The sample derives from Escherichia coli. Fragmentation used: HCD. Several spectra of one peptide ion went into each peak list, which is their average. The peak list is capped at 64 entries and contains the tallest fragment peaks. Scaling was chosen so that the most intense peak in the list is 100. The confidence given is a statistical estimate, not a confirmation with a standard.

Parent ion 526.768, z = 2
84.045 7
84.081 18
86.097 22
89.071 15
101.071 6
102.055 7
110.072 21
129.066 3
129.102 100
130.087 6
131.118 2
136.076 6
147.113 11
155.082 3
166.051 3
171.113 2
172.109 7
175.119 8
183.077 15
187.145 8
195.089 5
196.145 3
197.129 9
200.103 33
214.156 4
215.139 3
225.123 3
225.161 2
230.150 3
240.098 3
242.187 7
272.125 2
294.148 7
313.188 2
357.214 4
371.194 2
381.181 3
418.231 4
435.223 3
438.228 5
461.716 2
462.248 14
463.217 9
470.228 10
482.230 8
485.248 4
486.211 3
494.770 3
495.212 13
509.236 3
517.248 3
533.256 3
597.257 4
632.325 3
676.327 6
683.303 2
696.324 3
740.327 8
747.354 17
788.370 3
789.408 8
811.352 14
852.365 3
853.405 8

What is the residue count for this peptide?
9 residues long.

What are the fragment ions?
129.10 is y1-H2O; 86.10 is imm(L/I); 84.08 is imm(K-NH3); 747.35 is y7-CH4SO; 811.35 is y7; 147.11 is y1; 470.23 is y8++; 482.23 is y4; 242.19 is b2; 294.15 is y2; 130.09 is y1-NH3; 438.23 is y8-CH4SO++; 597.26 is y5; 418.23 is y4-CH4SO; 357.21 is b3; 494.77 is parent-CH4SO++; 696.32 is y6; 533.26 is y5-CH4SO; 230.15 is y2-CH4SO; 632.33 is y6-CH4SO; 381.18 is y3; 461.72 is y8-NH3++; 371.19 is b7-H2O++; 225.16 is b2-NH3

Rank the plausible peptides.
LKDVDTSM(ox)K (confidence 0.99)

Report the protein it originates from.
UDP-N-acetylglucosamine 1-carboxyvinyltransferase (murA, P0A749), residues 47 to 55.

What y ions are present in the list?
y1, y2, y3, y4, y5, y6, y7 and y8.